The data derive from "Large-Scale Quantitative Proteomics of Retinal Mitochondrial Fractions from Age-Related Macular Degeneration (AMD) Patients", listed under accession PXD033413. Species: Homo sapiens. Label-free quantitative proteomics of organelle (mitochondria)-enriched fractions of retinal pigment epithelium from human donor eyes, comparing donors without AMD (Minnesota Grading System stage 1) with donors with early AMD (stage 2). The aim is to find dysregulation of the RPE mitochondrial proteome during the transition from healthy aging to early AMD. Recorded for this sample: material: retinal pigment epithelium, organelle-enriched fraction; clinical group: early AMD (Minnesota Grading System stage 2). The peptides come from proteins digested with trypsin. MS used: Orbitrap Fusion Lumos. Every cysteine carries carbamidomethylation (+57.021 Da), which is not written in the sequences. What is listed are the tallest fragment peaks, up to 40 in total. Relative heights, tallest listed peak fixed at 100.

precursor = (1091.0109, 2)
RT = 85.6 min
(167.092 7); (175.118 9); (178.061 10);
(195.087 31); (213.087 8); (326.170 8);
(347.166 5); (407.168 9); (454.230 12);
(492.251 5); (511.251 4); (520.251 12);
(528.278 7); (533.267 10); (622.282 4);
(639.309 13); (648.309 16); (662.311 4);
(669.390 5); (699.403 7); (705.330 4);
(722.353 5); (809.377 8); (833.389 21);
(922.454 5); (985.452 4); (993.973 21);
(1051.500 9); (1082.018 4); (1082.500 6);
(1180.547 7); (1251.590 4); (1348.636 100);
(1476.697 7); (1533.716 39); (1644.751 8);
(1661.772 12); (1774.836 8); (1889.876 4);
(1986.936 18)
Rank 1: GHPDLQGQPAEEIFESVGDR [99%]
Elemental formula: C93H141N27O34
Share of listed intensity explained: 89%
Bonds covered: 16 of 19
Protein: Protein ERGIC-53 (LMAN1, P49257)
Position in protein: 310-329
Organism: Homo sapiens
Order not shown by the fragments: G1-H2, S16-V17, G18-D19
Fragment annotation: 1348.636 [y12], 1533.716 [y14], 195.087 [b2], 993.973 [y18++], 833.389 [b8], 1986.936 [y18], 648.309 [b6], 639.309 [PDLQGQ internal], 454.230 [PDLQ internal], 520.251 [b5], 1661.772 [y15], 533.267 [y5], 175.118 [y1], 407.168 [b4], 1051.500 [y9], 326.170 [PDL internal], 213.087 [PD internal], 809.377 [y7], 1644.751 [y15-NH3], 1180.547 [y10], 167.092 [a2], 1476.697 [y13], 1082.500 [precursor-NH3++], 347.166 [y3], 922.454 [y8], 705.330 [b7], 985.452 [y18-NH3++], 511.251 [PDLQG internal], 1889.876 [y17], 662.311 [y6], 1251.590 [y11]